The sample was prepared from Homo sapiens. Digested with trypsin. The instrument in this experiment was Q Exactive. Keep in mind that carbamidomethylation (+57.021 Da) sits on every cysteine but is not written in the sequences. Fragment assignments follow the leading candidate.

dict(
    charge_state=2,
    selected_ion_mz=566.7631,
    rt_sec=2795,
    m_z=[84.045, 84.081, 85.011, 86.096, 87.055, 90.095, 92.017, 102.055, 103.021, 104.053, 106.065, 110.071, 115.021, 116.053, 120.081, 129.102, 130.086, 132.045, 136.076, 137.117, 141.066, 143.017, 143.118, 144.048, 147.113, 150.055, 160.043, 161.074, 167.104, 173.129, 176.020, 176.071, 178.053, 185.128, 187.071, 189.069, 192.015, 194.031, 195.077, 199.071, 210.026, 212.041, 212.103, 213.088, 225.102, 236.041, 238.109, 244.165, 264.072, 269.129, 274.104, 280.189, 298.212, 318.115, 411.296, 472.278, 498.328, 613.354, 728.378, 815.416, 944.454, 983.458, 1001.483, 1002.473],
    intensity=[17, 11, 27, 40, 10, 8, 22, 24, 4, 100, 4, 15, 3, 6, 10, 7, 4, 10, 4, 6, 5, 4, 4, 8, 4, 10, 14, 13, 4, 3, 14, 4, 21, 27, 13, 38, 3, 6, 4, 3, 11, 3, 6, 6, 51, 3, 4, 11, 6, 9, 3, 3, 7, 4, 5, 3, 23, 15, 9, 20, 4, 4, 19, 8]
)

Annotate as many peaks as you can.
m/z 185.128: y1 +R[+10.0083]
m/z 298.212: y2 +L
m/z 411.296: y3 +I
m/z 498.328: y4 +S
m/z 613.354: y5 +D
m/z 728.378: y6 +D
m/z 815.416: y7 +S
m/z 944.454: y8 +E
m/z 1001.483: y9 +G
m/z 189.069: b2 +MG
m/z 318.115: b3 +E
m/z 161.074: a2
m/z 187.071: internal GE
m/z 274.104: internal GES
m/z 84.045: immonium E-H2O
m/z 86.096: immonium L/I
m/z 102.055: immonium E
m/z 104.053: immonium M

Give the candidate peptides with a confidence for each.
MGESDDSILR[+10.0083] (0.99)

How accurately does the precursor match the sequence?
The computed m/z is 566.7626; the error is therefore +1.0 ppm.

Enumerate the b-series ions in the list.
b2 and b3.

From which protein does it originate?
Small ribosomal subunit protein eS21 (RPS21, P63220), residues 62 to 71.